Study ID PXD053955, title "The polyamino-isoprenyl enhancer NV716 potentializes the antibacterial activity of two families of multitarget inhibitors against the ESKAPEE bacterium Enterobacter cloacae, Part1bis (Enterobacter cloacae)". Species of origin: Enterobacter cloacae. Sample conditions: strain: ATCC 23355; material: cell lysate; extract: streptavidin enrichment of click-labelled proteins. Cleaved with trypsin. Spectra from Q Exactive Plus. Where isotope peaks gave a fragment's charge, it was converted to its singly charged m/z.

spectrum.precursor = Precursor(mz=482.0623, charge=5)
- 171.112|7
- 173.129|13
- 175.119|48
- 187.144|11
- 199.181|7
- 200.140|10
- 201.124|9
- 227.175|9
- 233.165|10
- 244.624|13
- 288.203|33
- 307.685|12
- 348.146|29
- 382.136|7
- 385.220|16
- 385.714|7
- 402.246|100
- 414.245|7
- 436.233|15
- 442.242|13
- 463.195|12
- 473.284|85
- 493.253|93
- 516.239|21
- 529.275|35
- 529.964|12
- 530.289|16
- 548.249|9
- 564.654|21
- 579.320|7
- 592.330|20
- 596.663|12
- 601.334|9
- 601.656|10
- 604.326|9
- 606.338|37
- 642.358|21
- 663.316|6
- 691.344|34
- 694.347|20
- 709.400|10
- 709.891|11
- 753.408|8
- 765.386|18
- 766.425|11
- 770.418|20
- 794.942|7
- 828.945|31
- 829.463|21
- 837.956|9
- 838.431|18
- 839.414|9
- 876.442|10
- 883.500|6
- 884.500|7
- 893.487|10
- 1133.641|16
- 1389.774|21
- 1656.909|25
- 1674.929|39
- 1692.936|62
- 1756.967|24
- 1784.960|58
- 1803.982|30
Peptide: GRLDSIQLLHFHLGSQMANIR [99%]
Calculated monoisotopic mass: 2405.2750 Da
Precursor error: +0.0 ppm
Share of listed intensity explained: 49%
Order not shown by the fragments: G1-D4, L9-H10, F11-L13
Fragment ions:
- 171.112|7 "internal LG"
- 173.129|13 "internal SI-CO"
- 175.119|48 "y1"
- 187.144|11 "unknown"
- 199.181|7 "internal LL-CO"
- 200.140|10 "unknown"
- 201.124|9 "internal SI"
- 227.175|9 "internal LL"
- 233.165|10 "unknown"
- 244.624|13 "unknown"
- 288.203|33 "y2"
- 307.685|12 "unknown"
- 348.146|29 "unknown"
- 382.136|7 "unknown"
- 385.220|16 "y3-NH3"
- 385.714|7 "b7²⁺"
- 402.246|100 "y3"
- 414.245|7 "a4"
- 436.233|15 "unknown"
- 442.242|13 "b4"
- 463.195|12 "unknown"
- 473.284|85 "y4"
- 493.253|93 "unknown"
- 516.239|21 "unknown"
- 529.275|35 "b5"
- 529.964|12 "b14³⁺"
- 530.289|16 "unknown"
- 548.249|9 "unknown"
- 564.654|21 "unknown"
- 579.320|7 "unknown"
- 592.330|20 "unknown"
- 596.663|12 "unknown"
- 601.334|9 "unknown"
- 601.656|10 "b16³⁺"
- 604.326|9 "y5"
- 606.338|37 "unknown"
- 642.358|21 "b6"
- 663.316|6 "unknown"
- 691.344|34 "unknown"
- 694.347|20 "unknown"
- 709.400|10 "unknown"
- 709.891|11 "unknown"
- 753.408|8 "unknown"
- 765.386|18 "unknown"
- 766.425|11 "unknown"
- 770.418|20 "b7"
- 794.942|7 "unknown"
- 828.945|31 "b15-H2O²⁺"
- 829.463|21 "unknown"
- 837.956|9 "b15²⁺"
- 838.431|18 "unknown"
- 839.414|9 "unknown"
- 876.442|10 "y8"
- 883.500|6 "b8"
- 884.500|7 "b8 isotope"
- 893.487|10 "unknown"
- 1133.641|16 "b10"
- 1389.774|21 "unknown"
- 1656.909|25 "b15-H2O"
- 1674.929|39 "b15"
- 1692.936|62 "unknown"
- 1756.967|24 "unknown"
- 1784.960|58 "b16-H2O"
- 1803.982|30 "unknown"